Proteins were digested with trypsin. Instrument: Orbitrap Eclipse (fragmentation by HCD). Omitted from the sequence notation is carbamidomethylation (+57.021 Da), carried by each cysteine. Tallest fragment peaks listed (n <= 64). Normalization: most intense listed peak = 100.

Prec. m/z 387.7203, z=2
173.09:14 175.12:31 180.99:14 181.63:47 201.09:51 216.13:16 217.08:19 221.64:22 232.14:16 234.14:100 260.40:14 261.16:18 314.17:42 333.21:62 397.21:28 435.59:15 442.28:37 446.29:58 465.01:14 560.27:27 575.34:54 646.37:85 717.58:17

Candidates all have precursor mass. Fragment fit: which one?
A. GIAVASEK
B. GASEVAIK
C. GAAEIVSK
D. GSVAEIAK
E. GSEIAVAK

Select C (GAAEIVSK). Looking at matched b and y ions, we get 0 for A, 1 for B, 5 for C, 0 for D and 0 for E.

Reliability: 0.99
Labelled peaks: {"173.09": "internal-AE-CO", "201.09": "internal-AE", "216.13": "y2-H2O", "234.14": "y2", "314.17": "internal-AEI", "333.21": "y3", "446.29": "y4", "575.34": "y5", "646.37": "y6"}